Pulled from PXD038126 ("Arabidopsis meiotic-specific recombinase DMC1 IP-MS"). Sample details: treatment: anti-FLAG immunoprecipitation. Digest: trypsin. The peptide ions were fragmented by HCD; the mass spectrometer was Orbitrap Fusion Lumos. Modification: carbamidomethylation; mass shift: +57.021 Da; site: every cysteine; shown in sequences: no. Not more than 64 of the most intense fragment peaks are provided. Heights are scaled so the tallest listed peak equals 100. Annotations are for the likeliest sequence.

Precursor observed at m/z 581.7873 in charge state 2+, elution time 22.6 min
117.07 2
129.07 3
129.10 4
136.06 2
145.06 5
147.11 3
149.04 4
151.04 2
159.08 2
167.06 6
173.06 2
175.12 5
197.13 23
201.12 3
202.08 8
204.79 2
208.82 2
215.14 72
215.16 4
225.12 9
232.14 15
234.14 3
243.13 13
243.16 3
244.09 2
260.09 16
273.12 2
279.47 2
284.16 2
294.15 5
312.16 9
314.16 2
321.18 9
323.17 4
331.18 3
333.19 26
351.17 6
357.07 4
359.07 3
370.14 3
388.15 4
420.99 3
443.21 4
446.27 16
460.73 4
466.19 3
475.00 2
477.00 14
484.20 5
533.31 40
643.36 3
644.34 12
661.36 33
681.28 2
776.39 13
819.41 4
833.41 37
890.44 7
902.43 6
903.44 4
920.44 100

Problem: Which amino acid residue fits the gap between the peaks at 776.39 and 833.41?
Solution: The interval measures 57.02 and matches glycine (G), residue mass 57.02.

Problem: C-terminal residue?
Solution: Arginine (R).

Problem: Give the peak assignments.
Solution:
- y1, 175.12
- y2, 232.14
- y3, 333.19
- y4, 446.27
- y5, 533.31
- y6, 661.36
- y6 2+, 331.18
- y7, 776.39
- y8, 833.41
- y9, 920.44
- b2, 243.13
- y6-H2O, 643.36
- y6-NH3, 644.34
- y9-H2O, 902.43
- b2-H2O, 225.12
- b3-H2O, 312.16
- b5-H2O, 484.20
- a2, 215.14
- internal SG-CO, 117.07
- internal SG, 145.06
- internal TG, 159.08
- internal GD, 173.06
- internal LS, 201.12
- internal DQ, 244.09
- internal SGD, 260.09
- internal SGDQ, 388.15

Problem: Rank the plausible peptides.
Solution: ELSGDQSLTGR
Confidence in the match: firm

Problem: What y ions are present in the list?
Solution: y1, y2, y3, y4, y5, y6, y7, y8 and y9.